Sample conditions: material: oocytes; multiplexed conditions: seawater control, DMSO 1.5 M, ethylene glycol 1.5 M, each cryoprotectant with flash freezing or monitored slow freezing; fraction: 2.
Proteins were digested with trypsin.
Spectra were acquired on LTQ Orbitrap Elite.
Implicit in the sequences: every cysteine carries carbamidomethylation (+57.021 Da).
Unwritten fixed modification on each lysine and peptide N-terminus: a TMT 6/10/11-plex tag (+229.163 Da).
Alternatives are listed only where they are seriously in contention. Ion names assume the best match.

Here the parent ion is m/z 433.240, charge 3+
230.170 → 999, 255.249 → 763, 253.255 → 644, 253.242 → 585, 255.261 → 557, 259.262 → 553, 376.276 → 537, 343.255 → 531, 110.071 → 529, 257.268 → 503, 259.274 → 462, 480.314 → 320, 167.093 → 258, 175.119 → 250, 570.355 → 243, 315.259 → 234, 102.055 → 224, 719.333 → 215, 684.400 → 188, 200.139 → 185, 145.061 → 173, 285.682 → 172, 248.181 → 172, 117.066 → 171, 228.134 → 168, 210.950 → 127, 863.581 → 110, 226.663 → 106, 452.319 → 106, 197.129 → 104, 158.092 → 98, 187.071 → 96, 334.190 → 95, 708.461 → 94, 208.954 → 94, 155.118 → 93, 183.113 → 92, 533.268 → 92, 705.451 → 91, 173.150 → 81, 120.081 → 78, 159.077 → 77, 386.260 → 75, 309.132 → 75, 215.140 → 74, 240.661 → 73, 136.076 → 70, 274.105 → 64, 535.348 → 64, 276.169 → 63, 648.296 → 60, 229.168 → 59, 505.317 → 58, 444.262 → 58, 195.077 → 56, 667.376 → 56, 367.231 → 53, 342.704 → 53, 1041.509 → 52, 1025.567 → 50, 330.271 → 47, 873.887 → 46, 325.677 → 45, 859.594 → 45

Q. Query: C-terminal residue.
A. Arginine [R].

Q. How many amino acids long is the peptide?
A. 9 residues in total.

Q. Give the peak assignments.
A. {"y1": 175.119, "y2": 276.169, "y4": 533.268, "y5": 648.296, "y6": 719.333, "b1": 343.255, "b2": 480.314, "b2^2": 240.661, "y1-17": 158.092, "a1": 315.259, "a2": 452.319, "Imm-E": 102.055, "Imm-H": 110.071, "cleaved tag": 230.170}

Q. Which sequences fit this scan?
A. IHVADEQTR (confidence 0.99)